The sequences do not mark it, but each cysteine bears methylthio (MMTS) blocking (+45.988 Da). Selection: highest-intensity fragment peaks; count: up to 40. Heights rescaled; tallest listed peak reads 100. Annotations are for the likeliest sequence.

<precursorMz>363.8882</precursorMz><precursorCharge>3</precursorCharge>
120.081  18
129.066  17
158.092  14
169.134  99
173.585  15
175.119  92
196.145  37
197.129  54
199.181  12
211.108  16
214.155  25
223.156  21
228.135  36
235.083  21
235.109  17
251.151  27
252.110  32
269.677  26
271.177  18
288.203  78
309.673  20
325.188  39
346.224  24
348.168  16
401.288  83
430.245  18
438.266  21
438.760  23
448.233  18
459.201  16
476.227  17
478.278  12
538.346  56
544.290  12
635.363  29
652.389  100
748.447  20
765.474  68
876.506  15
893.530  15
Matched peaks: 175.119 is y1, 288.203 is y2, 401.288 is y3, 538.346 is y4, 269.677 is y4^2+, 652.389 is y5, 765.474 is y6, 893.530 is y7, 197.129 is b2, 325.188 is b3, 158.092 is y1-NH3, 271.177 is y2-NH3, 635.363 is y5-NH3, 748.447 is y6-NH3, 876.506 is y7-NH3, 438.760 is y7-NH3^2+, 169.134 is a2, 223.156 is internal HI-CO, 228.135 is internal VQ, 251.151 is internal HI, 252.110 is internal NH, 478.278 is internal INHI
Candidate peptides: {"PVQINHILR": 0.99}
Mods: none
Intensity explained: 74%
Bonds covered: 7 of 8
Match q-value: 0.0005
Taxon: Mus musculus
Cleavage: one end was not made by the enzyme
Order not shown by the fragments: P1-V2

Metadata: The sample material stems from Mus musculus. Sample details: material: lacrimal gland; strain: BALB/c; health: healthy control; time: 38 weeks of age; extract: urea lysate, S-Trap tryptic digest. Proteins were cut into peptides with trypsin. Instrument: Orbitrap Fusion ETD (fragmentation by HCD).